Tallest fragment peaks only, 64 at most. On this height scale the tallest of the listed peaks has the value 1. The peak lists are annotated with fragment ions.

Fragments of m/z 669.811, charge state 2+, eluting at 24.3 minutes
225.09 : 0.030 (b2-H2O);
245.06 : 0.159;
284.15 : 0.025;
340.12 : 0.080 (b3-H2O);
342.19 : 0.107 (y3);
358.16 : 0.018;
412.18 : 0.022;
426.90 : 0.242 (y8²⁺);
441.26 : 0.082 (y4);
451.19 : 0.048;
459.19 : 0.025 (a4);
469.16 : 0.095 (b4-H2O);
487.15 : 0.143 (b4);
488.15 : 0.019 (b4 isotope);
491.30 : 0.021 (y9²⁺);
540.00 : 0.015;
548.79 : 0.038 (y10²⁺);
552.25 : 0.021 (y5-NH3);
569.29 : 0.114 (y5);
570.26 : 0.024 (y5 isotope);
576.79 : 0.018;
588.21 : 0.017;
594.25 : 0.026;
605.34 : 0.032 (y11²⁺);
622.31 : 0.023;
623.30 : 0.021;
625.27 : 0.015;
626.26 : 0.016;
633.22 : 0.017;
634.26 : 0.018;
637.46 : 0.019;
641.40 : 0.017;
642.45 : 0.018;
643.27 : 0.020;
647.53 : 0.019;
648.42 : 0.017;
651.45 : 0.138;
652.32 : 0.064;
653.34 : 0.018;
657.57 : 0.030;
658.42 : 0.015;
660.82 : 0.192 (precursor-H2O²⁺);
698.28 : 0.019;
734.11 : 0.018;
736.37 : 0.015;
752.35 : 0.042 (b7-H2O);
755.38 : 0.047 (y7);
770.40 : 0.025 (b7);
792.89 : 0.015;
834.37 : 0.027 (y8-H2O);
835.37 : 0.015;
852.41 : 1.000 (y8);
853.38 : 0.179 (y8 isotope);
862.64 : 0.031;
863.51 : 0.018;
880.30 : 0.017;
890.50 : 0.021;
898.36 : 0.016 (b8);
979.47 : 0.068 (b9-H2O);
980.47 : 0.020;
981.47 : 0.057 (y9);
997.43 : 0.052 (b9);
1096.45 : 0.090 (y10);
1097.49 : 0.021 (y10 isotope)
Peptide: ELDEPGEQVSVH (prob. 99%)
Mods: none; Theoretical neutral mass: 1337.6099 Da; Peptide ends: one end was not made by the enzyme; Order taken from the database: G6-E7, S10-H12

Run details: Recorded for this sample: run type: standard; material: synthetic tryptic peptide pool. Measured on Orbitrap Fusion ETD (CID). Fragments were measured at unit resolution, so match them within 0.5 m/z. The sample consists of synthetic peptides.